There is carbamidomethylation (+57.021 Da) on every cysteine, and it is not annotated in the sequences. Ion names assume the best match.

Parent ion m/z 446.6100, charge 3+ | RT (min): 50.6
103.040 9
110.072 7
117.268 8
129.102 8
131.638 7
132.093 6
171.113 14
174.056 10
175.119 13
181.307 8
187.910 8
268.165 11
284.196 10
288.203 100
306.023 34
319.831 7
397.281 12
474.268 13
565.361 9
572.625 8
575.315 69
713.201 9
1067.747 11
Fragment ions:
- y1, 175.119
- y2, 288.203
- y4, 474.268
- y5, 575.315
- b2, 284.196
- b3, 397.281
- int. AV, 171.113
- int. PAV, 268.165
Potential peptides:
* [Acetyl]-LKLPAVVTADLR (0.85)
Molecular formula: C61H108N16O17; Theoretical neutral mass: 1336.8078 Da; Backbone bonds with an ion: 6 of 11; Protein match: Electron transfer flavoprotein subunit beta (ETFB, P38117); Species: Homo sapiens; Order not shown by the fragments: L1-K2, P4-V7, A9-D10

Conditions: Biological source: Homo sapiens. The sample: run type: fraction series; material: kidney cortex biopsy, pooled; fraction: gel slice 18. Protease used: trypsin. Spectra were acquired on Q Exactive HF.